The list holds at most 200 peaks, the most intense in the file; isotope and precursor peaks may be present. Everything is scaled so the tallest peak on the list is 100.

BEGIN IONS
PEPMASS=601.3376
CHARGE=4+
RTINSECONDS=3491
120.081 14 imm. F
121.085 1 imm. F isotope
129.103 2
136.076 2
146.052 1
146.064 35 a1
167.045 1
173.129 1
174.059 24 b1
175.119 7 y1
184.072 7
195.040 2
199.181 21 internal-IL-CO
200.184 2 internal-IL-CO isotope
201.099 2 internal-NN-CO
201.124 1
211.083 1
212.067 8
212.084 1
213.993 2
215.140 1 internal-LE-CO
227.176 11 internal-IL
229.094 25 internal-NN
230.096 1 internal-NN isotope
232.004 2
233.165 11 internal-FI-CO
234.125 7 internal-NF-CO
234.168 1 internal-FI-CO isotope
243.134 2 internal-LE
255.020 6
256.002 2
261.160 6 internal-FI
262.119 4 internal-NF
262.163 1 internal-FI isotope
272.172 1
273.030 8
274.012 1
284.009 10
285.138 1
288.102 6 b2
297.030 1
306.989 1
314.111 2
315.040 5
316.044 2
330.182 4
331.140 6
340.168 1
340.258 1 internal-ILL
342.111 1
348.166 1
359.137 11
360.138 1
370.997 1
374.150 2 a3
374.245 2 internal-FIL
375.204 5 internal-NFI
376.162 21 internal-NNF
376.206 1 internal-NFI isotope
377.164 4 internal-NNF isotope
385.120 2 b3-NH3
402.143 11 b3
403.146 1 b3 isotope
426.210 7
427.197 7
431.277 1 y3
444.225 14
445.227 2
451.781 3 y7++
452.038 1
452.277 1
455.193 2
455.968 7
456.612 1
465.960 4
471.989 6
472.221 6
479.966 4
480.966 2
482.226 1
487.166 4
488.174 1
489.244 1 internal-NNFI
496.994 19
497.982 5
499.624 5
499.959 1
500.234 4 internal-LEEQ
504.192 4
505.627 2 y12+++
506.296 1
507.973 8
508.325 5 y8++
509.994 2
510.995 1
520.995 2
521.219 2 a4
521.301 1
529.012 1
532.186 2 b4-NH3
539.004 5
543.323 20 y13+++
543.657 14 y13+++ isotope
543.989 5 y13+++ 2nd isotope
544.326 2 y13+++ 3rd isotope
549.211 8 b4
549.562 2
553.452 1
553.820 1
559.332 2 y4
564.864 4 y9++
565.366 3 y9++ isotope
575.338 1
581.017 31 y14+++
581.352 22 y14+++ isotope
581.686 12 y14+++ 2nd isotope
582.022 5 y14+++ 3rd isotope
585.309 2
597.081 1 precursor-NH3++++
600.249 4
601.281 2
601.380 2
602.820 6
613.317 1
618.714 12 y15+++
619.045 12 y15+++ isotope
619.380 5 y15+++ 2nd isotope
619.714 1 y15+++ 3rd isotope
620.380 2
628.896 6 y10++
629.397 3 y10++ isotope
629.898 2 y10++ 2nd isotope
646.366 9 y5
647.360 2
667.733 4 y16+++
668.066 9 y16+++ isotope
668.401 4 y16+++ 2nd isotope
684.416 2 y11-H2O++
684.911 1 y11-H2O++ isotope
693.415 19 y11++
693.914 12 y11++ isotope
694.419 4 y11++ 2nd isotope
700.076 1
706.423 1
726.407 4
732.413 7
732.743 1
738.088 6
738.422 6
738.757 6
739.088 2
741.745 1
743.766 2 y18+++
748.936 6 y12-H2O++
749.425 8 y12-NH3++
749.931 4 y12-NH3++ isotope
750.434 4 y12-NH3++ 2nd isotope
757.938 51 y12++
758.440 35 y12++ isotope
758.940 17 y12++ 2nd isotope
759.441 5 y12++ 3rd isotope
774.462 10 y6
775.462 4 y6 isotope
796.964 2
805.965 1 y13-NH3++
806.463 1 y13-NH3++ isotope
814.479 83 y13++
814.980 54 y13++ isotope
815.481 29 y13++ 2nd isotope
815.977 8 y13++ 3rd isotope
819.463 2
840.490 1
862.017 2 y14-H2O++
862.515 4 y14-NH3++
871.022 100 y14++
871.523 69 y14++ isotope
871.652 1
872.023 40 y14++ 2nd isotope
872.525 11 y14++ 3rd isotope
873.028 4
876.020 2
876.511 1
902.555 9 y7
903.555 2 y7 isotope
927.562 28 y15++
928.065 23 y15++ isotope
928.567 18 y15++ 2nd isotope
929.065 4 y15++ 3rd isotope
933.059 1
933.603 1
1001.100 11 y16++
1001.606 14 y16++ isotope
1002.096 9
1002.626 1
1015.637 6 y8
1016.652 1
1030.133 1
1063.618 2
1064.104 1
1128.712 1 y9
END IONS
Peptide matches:
  [Acetyl]-MNNFILLEEQLIKKSQQKR - 99%
Precursor error: +2.6 ppm | From protein: Tyrosine-protein kinase ITK/TSK (ITK, Q08881) | Location: 1-19 | Taxon: Homo sapiens

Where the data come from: Sample organism: Homo sapiens. The protease here was trypsin. Note that fragmentation was by HCD.